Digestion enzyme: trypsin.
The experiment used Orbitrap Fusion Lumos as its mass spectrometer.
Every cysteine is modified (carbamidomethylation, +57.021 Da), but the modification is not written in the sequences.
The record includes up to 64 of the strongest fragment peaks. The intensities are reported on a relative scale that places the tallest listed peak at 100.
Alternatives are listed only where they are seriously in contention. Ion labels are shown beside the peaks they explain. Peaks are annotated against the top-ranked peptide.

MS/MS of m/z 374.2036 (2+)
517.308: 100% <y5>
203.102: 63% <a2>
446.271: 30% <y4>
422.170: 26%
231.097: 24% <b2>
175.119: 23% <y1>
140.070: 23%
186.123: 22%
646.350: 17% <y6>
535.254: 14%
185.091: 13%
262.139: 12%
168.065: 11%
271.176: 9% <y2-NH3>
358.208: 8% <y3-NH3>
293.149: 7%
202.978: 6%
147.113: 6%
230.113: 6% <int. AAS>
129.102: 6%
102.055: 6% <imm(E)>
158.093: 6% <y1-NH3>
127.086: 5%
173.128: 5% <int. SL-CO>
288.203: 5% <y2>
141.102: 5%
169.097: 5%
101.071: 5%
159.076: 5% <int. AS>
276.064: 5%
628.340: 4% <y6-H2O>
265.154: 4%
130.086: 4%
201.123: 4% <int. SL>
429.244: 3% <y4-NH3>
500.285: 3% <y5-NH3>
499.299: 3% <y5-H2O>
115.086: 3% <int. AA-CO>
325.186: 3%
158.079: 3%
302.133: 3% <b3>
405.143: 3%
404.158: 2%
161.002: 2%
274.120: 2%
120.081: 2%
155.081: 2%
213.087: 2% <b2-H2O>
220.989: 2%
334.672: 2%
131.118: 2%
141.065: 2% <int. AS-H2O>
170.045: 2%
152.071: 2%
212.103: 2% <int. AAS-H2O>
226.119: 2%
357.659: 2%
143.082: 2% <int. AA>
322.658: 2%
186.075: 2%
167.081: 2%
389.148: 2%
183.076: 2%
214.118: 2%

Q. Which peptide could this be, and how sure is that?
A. TEAASLR, probable, 95%

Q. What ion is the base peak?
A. The signal at m/z 517.308 is annotated y5: the last 5 residues (AASLR), charge 1+.

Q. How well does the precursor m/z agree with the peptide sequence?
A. Error +0.5 ppm vs. calculated m/z 374.2034.